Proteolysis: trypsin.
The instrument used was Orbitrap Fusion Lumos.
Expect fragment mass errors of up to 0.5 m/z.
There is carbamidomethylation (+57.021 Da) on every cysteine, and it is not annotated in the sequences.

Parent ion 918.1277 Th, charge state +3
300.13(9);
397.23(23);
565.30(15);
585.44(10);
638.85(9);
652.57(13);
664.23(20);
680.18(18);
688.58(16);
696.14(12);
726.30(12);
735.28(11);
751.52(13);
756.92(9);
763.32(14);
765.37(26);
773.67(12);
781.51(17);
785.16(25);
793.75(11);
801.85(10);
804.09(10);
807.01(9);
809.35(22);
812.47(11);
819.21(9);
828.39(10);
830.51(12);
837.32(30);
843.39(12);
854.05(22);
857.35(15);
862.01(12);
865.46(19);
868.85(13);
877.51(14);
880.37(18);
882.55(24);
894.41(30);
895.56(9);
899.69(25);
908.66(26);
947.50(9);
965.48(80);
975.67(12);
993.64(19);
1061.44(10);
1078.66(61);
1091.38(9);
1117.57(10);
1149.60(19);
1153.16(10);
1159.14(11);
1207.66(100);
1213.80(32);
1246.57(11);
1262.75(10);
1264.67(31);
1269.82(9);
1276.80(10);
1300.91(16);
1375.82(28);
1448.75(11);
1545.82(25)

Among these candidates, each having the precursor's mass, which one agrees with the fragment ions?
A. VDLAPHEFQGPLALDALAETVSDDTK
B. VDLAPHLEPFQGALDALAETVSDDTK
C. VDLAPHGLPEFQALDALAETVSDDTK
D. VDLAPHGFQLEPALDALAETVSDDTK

The answer is D. Match counts for b and y ions: 14 for A, 13 for B, 15 for C and 17 for D.

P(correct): 99%
Peak identities:
565.30  y5
664.23  y6
765.37  y7
894.41  y8
1149.60  y11
1264.67  y12
1448.75  y14
1545.82  y15
773.67  y15^2+
1269.82  y24^2+
1207.66  b11
1375.82  b13
688.58  b13^2+
300.13  a3
947.50  b9-H2O or y9-H2O
965.48  y9 or b9
1078.66  y10 or b10
895.56  y8 iso1